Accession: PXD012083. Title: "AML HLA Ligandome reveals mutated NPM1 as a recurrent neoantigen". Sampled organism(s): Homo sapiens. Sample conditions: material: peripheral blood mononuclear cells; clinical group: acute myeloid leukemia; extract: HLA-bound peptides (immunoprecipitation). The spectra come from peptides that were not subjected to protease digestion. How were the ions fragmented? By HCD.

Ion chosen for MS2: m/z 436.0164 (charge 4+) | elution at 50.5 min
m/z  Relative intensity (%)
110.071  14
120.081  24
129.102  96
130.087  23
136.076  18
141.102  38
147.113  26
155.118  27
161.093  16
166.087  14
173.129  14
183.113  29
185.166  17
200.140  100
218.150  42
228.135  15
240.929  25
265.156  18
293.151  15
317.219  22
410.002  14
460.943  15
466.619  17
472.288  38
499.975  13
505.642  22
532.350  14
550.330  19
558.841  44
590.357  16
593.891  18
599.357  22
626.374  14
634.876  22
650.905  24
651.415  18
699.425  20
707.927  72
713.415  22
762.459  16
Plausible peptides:
1) NLVNNLRKEKSKVAK	99%
Modifications: none
Chemical formula: C75H137N25O22
Calculated monoisotopic mass: 1740.0370 Da
Error: -0.3 ppm
Matched intensity: 50%
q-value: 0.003
Measured neutral mass: 1740.036 Da
Annotated peaks:
  129.10 y1-H2O
  130.09 y1-NH3
  147.11 y1
  200.14 a2
  218.15 y2
  228.14 b2
  317.22 y3
  472.29 y12³⁺
  532.35 y5
  593.89 y10²⁺
  650.91 y11²⁺
  699.43 y12-NH3²⁺
  707.93 y12²⁺
  762.46 b13²⁺